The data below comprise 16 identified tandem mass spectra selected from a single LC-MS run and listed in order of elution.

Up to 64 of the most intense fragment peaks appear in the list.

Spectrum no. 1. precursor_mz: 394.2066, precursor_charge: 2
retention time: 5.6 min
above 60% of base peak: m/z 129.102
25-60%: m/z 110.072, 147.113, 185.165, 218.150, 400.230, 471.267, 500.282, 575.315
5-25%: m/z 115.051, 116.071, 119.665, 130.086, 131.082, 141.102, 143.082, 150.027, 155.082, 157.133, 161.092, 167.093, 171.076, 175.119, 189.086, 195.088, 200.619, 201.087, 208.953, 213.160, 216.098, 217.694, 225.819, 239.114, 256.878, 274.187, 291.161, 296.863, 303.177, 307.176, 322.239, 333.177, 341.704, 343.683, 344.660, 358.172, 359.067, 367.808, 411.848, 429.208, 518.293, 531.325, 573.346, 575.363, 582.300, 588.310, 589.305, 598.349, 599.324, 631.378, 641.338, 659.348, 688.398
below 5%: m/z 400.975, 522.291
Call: TSQAPGAR (98%)
Taxon: Phaffia rhodozyma
Neutral mass: 786.399 Da
Order not fixed by the main ion series: G6-A7
Interpreted peaks: 400.23 (y4) | 471.27 (y5) | 175.12 (y1) | 599.32 (y6) | 161.09 (a2) | 200.62 (y4(2+)) | 189.09 (b2) | 303.18 (y3) | 343.68 (y7(2+)) | 171.08 (b2-H2O) | 582.30 (y6-NH3)

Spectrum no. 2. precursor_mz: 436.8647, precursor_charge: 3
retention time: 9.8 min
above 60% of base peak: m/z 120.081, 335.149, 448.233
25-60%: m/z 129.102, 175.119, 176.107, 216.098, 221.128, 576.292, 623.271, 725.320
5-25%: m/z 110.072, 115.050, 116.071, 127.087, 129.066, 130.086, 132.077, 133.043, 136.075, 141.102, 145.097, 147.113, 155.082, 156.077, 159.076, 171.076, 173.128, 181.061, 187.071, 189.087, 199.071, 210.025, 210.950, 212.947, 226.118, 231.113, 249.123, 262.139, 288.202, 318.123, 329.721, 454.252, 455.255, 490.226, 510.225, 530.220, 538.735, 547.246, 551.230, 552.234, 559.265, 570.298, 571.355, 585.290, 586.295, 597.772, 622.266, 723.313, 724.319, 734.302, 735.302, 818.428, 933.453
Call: TNC(+57.02)DK(+114.04)QIC(+57.02)R (99%)
Taxon: Phaffia rhodozyma
Neutral mass: 1307.572 Da
Order not fixed by the main ion series: T1-N2
Interpreted peaks: 448.23 (y3) | 335.15 (y2) | 175.12 (y1) | 576.29 (y4) | 216.10 (b2) | 559.27 (y4-NH3) | 538.74 (y7-NH3(2+)) | 133.04 (imm C(cam)) | 547.25 (y7(2+)) | 199.07 (b2-NH3) | 318.12 (y2-NH3) | 818.43 (y5) | 933.45 (y6)

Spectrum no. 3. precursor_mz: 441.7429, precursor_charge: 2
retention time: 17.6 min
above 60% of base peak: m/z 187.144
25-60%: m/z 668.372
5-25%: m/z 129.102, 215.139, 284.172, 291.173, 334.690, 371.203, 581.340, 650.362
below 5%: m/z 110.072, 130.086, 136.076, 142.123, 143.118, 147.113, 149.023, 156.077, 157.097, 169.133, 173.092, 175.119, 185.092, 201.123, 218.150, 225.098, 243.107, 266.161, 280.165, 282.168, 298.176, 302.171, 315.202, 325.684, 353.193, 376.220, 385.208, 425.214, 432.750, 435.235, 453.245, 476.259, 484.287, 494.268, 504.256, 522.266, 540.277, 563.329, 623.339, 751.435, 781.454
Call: MKEYLAK (90%)
Taxon: Phaffia rhodozyma
Neutral mass: 881.471 Da
Order not fixed by the main ion series: E3-L5
Interpreted peaks: 129.10 (y1-H2O) | 147.11 (y1) | 623.34 (y5) | 751.44 (y6) | 130.09 (y1-NH3) | 136.08 (imm Y) | 201.12 (y2-NH3) | 376.22 (y6(2+)) | 218.15 (y2)
Further peaks fit a co-eluting peptide: TISPLSHK, charge 2, m/z 441.76; its peaks: 215.14 (b2) | 284.17 (y2) | 302.17 (b3) | 371.20 (y3) | 484.29 (y4) | 581.34 (y5) | 668.37 (y6) | 781.45 (y7)

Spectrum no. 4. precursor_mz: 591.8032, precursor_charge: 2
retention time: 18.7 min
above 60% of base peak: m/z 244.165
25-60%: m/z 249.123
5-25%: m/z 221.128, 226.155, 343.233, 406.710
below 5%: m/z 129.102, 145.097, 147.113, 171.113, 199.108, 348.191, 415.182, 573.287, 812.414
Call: TAPTPAAPAEEK (90%)
Taxon: Phaffia rhodozyma
Neutral mass: 1181.592 Da
Order not fixed by the main ion series: T1-T4, P5-A7, P8-E11
Interpreted peaks: 406.71 (y8(2+)) | 129.10 (y1-H2O) | 812.41 (y8) | 147.11 (y1) | 573.29 (y5) | 145.10 (a2)

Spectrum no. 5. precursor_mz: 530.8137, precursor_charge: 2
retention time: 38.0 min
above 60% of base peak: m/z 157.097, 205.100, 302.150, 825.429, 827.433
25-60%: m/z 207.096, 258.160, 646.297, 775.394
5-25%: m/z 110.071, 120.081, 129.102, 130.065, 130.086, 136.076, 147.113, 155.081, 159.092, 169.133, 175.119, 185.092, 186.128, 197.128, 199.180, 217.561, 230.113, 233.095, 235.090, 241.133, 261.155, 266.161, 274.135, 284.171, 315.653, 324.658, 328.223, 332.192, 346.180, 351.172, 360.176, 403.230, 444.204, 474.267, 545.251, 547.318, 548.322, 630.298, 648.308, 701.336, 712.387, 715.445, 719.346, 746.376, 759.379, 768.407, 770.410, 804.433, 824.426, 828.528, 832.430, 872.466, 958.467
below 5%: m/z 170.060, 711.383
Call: TMLAK(+114.04)ALAK (85%)
Taxon: Phaffia rhodozyma
Neutral mass: 1059.613 Da
Order not fixed by the main ion series: T1-M2, A4-A8
Interpreted peaks: 205.10 (a2) | 233.10 (b2) | 828.53 (y7) | 715.45 (y6) | 129.10 (y1-H2O) | 346.18 (b3) | 147.11 (y1) | 130.09 (y1-NH3) | 712.39 (b6-H2O)

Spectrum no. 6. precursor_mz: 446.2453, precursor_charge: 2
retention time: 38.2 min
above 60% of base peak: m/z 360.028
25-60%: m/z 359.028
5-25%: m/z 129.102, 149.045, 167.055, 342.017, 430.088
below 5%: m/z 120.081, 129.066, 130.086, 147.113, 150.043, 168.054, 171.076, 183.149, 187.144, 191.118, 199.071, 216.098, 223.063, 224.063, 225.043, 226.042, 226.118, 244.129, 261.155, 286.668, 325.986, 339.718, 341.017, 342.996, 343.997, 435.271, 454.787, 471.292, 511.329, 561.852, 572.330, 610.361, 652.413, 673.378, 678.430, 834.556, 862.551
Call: FATHFIR (90%)
Taxon: Phaffia rhodozyma
Neutral mass: 890.476 Da
Order not fixed by the main ion series: F1-A2, F5-R7
Interpreted peaks: 120.08 (imm F) | 286.67 (y4(2+)) | 435.27 (y3) | 572.33 (y4) | 673.38 (y5) | 191.12 (a2)

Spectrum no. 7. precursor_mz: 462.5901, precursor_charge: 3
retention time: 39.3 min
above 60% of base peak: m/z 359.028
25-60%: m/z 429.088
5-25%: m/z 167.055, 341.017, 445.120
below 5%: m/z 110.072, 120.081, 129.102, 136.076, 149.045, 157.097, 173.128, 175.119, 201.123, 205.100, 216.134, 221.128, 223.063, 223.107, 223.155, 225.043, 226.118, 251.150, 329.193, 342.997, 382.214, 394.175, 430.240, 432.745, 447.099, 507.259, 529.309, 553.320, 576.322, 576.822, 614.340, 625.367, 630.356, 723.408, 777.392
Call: SKLPQAMTVTPGR (90%)
Taxon: Phaffia rhodozyma
Neutral mass: 1384.748 Da
Order not fixed by the main ion series: S1-K2, L3-A6, P11-G12
Interpreted peaks: 630.36 (y6) | 430.24 (y4) | 329.19 (y3) | 529.31 (y5) | 175.12 (y1) | 216.13 (b2) | 625.37 (b6)

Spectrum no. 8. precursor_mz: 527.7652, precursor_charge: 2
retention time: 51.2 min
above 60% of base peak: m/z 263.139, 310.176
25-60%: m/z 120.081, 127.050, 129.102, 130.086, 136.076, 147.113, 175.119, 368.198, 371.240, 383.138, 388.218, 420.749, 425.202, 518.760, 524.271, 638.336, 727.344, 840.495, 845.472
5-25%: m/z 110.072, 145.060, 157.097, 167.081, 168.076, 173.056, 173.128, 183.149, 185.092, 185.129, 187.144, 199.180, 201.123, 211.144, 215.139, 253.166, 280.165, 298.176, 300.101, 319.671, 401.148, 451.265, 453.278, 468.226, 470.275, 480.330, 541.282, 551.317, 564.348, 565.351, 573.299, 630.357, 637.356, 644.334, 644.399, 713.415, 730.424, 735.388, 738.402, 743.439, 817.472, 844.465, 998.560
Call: QGMTIVDYK (99%)
Neutral mass: 1053.516 Da
Order not fixed by the main ion series: Q1-M3
Interpreted peaks: 310.18 (y2) | 129.10 (y1-H2O) | 147.11 (y1) | 136.08 (imm Y) | 524.27 (y4) | 727.34 (b7-H2O) | 425.20 (y3) | 518.76 (precursor-H2O(2+)) | 130.09 (y1-NH3) | 738.40 (y6) | 401.15 (b4-NH3) | 637.36 (y5) | 300.10 (b3-NH3) | 168.08 (b2-H2O)

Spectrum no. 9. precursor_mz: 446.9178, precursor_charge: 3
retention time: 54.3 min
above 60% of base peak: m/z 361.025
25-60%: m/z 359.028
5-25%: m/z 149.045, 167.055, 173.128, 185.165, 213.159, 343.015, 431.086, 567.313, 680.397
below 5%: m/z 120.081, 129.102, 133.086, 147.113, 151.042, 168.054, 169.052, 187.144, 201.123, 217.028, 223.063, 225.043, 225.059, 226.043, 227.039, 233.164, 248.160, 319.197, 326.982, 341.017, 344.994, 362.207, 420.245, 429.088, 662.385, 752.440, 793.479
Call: TVEGSIVQHLQK (90%)
Taxon: Phaffia rhodozyma
Neutral mass: 1337.732 Da
Order not fixed by the main ion series: T1-V2, E3-I6, V7-Q11
Interpreted peaks: 173.13 (a2) | 201.12 (b2) | 129.10 (y1-H2O) | 752.44 (y6) | 147.11 (y1)
Further peaks fit a co-eluting peptide: VIIFTATK, charge 2, m/z 446.78; its peaks: 213.16 (b2) | 248.16 (y2) | 319.20 (y3) | 420.25 (y4) | 567.31 (y5) | 680.40 (y6) | 793.48 (y7)

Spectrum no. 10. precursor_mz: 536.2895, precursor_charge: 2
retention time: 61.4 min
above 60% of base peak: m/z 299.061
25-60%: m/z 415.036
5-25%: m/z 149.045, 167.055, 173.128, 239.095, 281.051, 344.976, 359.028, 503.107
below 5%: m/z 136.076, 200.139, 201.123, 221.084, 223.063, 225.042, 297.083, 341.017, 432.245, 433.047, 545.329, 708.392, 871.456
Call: SLYYLPSTK (90%)
Taxon: Phaffia rhodozyma
Neutral mass: 1070.564 Da
Order not fixed by the main ion series: S1-L2, P6-K9
Interpreted peaks: 173.13 (a2) | 432.25 (y4) | 136.08 (imm Y) | 871.46 (y7) | 201.12 (b2) | 708.39 (y6) | 545.33 (y5)

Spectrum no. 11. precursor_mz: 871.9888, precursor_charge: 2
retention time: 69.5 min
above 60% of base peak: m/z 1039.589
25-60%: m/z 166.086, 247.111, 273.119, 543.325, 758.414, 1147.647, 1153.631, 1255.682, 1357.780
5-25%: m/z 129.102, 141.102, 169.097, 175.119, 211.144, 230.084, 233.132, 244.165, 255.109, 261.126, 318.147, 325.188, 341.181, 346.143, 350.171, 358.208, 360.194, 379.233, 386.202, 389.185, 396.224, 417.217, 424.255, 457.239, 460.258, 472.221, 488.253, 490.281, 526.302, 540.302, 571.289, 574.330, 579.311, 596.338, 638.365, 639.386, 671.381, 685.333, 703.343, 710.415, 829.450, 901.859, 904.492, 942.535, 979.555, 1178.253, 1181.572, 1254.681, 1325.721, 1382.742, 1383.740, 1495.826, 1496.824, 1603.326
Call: GTNLPLPAPTAAPVAQPK (90%)
Taxon: Phaffia rhodozyma
Neutral mass: 1741.963 Da
Order not fixed by the main ion series: G1-N3, P5-L6, P7-A8, P9-A11, P13-Q16, P17-K18
Interpreted peaks: 1147.65 (y12) | 273.12 (b3) | 1357.78 (y14) | 979.56 (y10) | 639.39 (y6) | 490.28 (y10(2+)) | 358.21 (a4) | 574.33 (y12(2+)) | 255.11 (b3-H2O) | 386.20 (b4) | 325.19 (internal NLP) | 341.18 (internal APTA) | 244.17 (y2) | 596.34 (b6) | 396.22 (internal PVAQ) | 579.31 (b6-NH3) | 710.42 (y7) | 129.10 (y1-H2O) | 379.23 (internal PLPA)
Further peaks fit a co-eluting peptide: VM(+15.99)LGATNPLASQPGTIR, charge 2, m/z 871.47; its peaks: 175.12 (y1) | 247.11 (b2) | 360.19 (b3) | 417.22 (b4) | 488.25 (b5) | 543.33 (y5) | 671.38 (y6) | 703.34 (b7) | 758.41 (y7) | 829.45 (y8) | 942.54 (y9) | 1039.59 (y10) | 1153.63 (y11) | 1254.68 (y12) | 1325.72 (y13) | 1382.74 (y14) | 1495.83 (y15)

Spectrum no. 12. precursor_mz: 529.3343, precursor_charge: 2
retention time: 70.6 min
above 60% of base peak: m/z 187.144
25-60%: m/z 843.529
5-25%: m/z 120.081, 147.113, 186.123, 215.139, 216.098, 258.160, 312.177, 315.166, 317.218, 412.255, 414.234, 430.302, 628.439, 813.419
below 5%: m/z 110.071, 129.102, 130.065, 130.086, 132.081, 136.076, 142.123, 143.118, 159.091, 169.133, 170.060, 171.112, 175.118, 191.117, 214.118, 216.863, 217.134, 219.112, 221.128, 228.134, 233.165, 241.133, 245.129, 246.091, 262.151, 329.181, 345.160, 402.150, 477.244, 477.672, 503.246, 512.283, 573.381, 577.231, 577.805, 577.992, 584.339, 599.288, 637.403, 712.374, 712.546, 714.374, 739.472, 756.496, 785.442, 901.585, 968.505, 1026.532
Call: TISQVVIGLK (99%)
Taxon: Phaffia rhodozyma
Neutral mass: 1056.654 Da
Order not fixed by the main ion series: T1-I2, G8-L9
Interpreted peaks: 187.14 (a2) | 843.53 (y8) | 215.14 (b2) | 628.44 (y6) | 430.30 (y4) | 317.22 (y3) | 315.17 (internal SQV) | 147.11 (y1) | 216.10 (internal SQ) | 414.23 (internal SQVV) | 129.10 (y1-H2O) | 130.09 (y1-NH3) | 143.12 (internal IG-CO) | 756.50 (y7) | 739.47 (y7-NH3) | 228.13 (internal QV) | 171.11 (internal IG)
Further peaks fit a co-eluting peptide: TINVMNVTLTADHR, charge 3, m/z 528.94; its peaks: 175.12 (y1) | 312.18 (y2) | 329.18 (b3) | 599.29 (y5) | 712.37 (y6) | 813.42 (y7) | 1026.53 (y9)

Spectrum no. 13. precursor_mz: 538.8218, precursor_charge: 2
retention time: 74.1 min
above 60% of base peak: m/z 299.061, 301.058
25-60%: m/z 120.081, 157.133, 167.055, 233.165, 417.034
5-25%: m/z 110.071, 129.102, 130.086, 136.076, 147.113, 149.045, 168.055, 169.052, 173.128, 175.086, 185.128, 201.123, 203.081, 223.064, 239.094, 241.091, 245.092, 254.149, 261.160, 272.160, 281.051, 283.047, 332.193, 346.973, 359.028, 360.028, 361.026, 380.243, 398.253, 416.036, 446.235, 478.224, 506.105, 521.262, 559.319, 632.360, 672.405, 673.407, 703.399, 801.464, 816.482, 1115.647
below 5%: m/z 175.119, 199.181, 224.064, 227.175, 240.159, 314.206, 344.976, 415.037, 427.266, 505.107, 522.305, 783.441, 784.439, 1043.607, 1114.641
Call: FIIASGELVK (90%)
Taxon: Phaffia rhodozyma
Neutral mass: 1075.629 Da
Order not fixed by the main ion series: F1-I2, S5-V9
Interpreted peaks: 233.17 (a2) | 120.08 (imm F) | 816.48 (y8) | 129.10 (y1-H2O) | 703.40 (y7) | 261.16 (b2) | 147.11 (y1) | 130.09 (y1-NH3) | 632.36 (y6) | 427.27 (b4-H2O)

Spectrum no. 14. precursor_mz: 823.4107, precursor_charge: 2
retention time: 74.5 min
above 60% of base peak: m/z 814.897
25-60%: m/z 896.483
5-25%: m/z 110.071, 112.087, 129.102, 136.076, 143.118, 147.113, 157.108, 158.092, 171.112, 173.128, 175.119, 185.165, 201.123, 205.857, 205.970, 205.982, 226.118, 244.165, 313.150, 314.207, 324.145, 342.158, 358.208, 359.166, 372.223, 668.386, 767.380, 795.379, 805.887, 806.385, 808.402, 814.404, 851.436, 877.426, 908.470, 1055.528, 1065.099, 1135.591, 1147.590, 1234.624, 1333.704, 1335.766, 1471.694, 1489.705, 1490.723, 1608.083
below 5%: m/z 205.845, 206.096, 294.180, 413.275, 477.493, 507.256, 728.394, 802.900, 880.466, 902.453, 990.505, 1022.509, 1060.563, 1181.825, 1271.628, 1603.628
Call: RGLSSYMIFSQSNR (90%)
Taxon: Phaffia rhodozyma
Neutral mass: 1644.807 Da
Order not fixed by the main ion series: G2-M7, S10-N13
Interpreted peaks: 814.90 (precursor-NH3(2+)) | 814.40 (precursor-H2O(2+)) | 175.12 (y1) | 1489.71 (y13) | 157.11 (y1-H2O) | 908.47 (b8) | 1055.53 (b9) | 1471.69 (b13) | 112.09 (imm R-NH3) | 158.09 (y1-NH3) | 136.08 (imm Y) | 795.38 (b7) | 851.44 (y7) | 359.17 (y3-NH3) | 880.47 (a8)
Further peaks fit a co-eluting peptide: GFHPTNLPASLPTLKPAGPTTPQK, charge 3, m/z 824.12; its peaks: 147.11 (y1) | 372.22 (y3) | 728.39 (y7) | 767.38 (b7) | 896.48 (y9) | 1135.59 (b11) | 1335.77 (y13)

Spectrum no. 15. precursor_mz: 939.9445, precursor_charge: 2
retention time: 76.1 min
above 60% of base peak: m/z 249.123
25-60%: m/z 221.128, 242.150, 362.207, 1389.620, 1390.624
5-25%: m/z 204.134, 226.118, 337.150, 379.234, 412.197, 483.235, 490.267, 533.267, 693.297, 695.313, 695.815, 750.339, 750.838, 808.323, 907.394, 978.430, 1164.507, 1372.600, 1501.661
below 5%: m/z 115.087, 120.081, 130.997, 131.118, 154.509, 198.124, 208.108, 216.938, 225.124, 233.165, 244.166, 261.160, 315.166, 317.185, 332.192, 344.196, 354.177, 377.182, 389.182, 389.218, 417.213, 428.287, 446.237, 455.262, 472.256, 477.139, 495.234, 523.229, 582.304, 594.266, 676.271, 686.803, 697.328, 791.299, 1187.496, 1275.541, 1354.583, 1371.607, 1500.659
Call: TFIQPQWAVDC(+57.02)SNQGK (99%)
Taxon: Phaffia rhodozyma
Neutral mass: 1877.874 Da
Order not fixed by the main ion series: T1-F2, P5-Q6, G15-K16
Interpreted peaks: 249.12 (b2) | 221.13 (a2) | 1390.62 (y12+i) | 1389.62 (y12) | 242.15 (internal IQ) | 362.21 (b3) | 808.32 (y7) | 978.43 (y9) | 226.12 (internal QP) | 693.30 (y6) | 1164.51 (y10) | 907.39 (y8) | 695.82 (y12(2+)+i) | 695.31 (y12(2+)) | 750.84 (y13-H2O(2+)+i) | 750.34 (y13-H2O(2+)) | 483.24 (internal PQWA) | 1372.60 (y12-NH3) | 490.27 (b4) | 412.20 (internal PQW) | 533.27 (y5) | 204.13 (y2) | 1501.66 (y13-NH3+i) | 1500.66 (y13-NH3) | 120.08 (imm F) | 582.30 (internal PQWAV) | 446.24 (y4) | 332.19 (y3) | 697.33 (internal PQWAVD) | 1275.54 (y11-NH3) | 233.17 (internal FI-CO) | 389.22 (internal FIQ) | 315.17 (y3-NH3) | 686.80 (y12-NH3(2+)) | 344.20 (b3-H2O) | 1371.61 (y12-H2O) | 354.18 (internal QPQ) | 198.12 (internal QP-CO) | 676.27 (y6-NH3) | 791.30 (y7-NH3) | 261.16 (internal FI) | 472.26 (b4-H2O) | 477.14 (internal DC(+57.02)SN)

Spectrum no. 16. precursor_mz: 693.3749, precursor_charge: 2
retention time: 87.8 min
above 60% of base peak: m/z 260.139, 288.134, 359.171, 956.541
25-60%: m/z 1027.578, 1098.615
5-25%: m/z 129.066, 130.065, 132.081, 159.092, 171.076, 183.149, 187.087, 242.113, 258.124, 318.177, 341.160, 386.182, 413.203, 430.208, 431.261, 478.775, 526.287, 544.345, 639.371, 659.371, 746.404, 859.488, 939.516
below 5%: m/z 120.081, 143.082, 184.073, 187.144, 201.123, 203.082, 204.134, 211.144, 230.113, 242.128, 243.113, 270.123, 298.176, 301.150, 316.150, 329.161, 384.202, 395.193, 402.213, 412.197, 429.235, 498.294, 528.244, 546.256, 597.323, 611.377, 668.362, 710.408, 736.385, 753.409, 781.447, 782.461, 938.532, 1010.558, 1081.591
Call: TWAAPLSDLLNGK (99%)
Taxon: Phaffia rhodozyma
Neutral mass: 1384.735 Da
Order not fixed by the main ion series: T1-W2, G12-K13
Interpreted peaks: 956.54 (y9) | 288.13 (b2) | 359.17 (b3) | 260.14 (a2) | 1098.62 (y11) | 1027.58 (y10) | 746.40 (y7) | 318.18 (y3) | 478.78 (y9(2+)) | 544.35 (y5) | 939.52 (y9-NH3) | 413.20 (internal PLSD) | 431.26 (y4) | 430.21 (b4) | 526.29 (internal PLSDL) | 159.09 (imm W) | 639.37 (internal PLSDLL) | 659.37 (y6) | 341.16 (b3-H2O) | 258.12 (internal WA) | 183.15 (internal PL-CO) | 859.49 (y8) | 938.53 (y9-H2O) | 204.13 (y2) | 211.14 (internal PL) | 329.16 (internal WAA) | 301.15 (y3-NH3) | 1081.59 (y11-NH3) | 412.20 (b4-H2O) | 270.12 (b2-H2O) | 298.18 (internal PLS) | 402.21 (a4) | 1010.56 (y10-NH3) | 316.15 (internal LSD) | 201.12 (internal LS) | 429.24 (internal LSDL) | 143.08 (internal AA)

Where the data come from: Taxon: Phaffia rhodozyma. enzyme=trypsin. How were the spectra acquired? On Q Exactive HF-X, using HCD.